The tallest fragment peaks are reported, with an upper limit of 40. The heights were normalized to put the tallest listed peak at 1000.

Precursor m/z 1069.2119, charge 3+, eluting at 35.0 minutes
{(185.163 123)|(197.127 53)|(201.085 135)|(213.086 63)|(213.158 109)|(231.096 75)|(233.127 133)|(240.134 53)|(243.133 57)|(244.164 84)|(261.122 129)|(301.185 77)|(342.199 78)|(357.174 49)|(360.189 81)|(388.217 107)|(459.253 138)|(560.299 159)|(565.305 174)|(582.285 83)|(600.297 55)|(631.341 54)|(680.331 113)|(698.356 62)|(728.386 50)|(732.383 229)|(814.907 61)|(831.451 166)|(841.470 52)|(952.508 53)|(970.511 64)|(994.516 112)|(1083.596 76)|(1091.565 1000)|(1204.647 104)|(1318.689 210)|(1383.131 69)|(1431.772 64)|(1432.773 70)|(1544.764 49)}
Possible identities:
  EAAEKAKIELSSSAETEINLPYVTATASGPK (99%)
Chemical formula: C139H229N35O51
Species: Flavobacterium johnsoniae
Measured neutral mass: 3204.614 Da
Order not shown by the fragments: E1-A2, A3-A6, S11-E15, T16-E17, P30-K31
Marked peaks: y11 1091.57; y8 732.38; y13 1318.69; y9 831.45; y6 560.30; y5 459.25; b2 201.09; int(PY-CO) 233.13; int(PY) 261.12; y10 994.52; y4 388.22; y12 1204.65; y2 244.16; b6-H2O 582.29; int(PYV) 360.19; y3 301.19; b10 1083.60; int(ET) 231.10; y14 isotope 1432.77; y14 1431.77; b9 970.51; int(ET-H2O) 213.09; int(IE) 243.13; b6 600.30; y7 631.34; b9-H2O 952.51; b8 841.47; b7 728.39; int(EIN) 357.17; b15 1544.76

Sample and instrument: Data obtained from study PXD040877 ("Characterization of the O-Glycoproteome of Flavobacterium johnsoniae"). The material is from Flavobacterium johnsoniae UW101. Enzyme: trypsin. Mass spectrometer used: Orbitrap Fusion Lumos.